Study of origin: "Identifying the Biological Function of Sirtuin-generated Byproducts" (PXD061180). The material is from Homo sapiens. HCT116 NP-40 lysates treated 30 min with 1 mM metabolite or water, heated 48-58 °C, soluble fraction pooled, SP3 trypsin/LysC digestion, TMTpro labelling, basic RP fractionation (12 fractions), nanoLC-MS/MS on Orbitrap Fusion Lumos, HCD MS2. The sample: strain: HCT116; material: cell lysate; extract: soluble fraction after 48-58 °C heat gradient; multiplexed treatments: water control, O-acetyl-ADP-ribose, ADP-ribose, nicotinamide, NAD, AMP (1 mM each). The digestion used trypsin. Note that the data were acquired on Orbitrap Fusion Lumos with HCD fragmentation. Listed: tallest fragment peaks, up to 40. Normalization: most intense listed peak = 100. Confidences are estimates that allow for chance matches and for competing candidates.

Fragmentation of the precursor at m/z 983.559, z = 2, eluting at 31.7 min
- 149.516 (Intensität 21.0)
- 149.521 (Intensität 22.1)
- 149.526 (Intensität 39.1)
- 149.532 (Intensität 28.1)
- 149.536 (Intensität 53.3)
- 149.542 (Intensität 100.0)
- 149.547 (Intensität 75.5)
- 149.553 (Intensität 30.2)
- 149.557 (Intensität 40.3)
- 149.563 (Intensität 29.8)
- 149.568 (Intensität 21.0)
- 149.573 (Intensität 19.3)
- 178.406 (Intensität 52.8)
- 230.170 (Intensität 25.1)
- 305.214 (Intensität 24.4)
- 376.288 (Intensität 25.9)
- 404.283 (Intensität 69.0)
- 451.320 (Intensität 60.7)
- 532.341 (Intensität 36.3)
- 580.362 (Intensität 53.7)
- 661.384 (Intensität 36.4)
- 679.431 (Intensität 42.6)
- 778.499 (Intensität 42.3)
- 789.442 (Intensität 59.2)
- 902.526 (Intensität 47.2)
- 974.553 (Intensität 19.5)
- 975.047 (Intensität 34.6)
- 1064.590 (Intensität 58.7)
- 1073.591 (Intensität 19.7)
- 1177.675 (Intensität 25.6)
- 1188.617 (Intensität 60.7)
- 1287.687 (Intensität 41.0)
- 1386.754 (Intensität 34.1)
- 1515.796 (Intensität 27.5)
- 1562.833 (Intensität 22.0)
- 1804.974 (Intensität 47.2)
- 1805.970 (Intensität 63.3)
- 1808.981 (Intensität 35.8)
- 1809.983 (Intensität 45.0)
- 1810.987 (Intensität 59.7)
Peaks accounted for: y(1) +K(+304.21) 451.32; y(2) +E 580.36; y(3) +V 679.43; y(4) +V 778.50; y(7) +GND 1064.59; y(8) +L 1177.68; y(11) +QEQ 1562.83; b(1) +(+304.21)-V 404.28; b(2) +Q 532.34; b(3) +E 661.38; b(4) +Q 789.44; b(5) +L 902.53; b(7) +GN 1073.59; b(8) +D 1188.62; b(9) +V 1287.69; b(10) +V 1386.75; b(11) +E 1515.80; a(1) 376.29; precursor-H2O++ 974.55; precursor-NH3++ 975.05; tag ion 305.21
Suggested sequence: (+304.21)-VQEQLGNDVVEK(+304.21) 99%
Formula: C73[13C]14H146N18[15N]4O28 | Monoisotopic mass: 1965.1028 Da | From protein: Phosphomannomutase 2 (PMM2, O15305) | Location: 52-63 | Taxon: Homo sapiens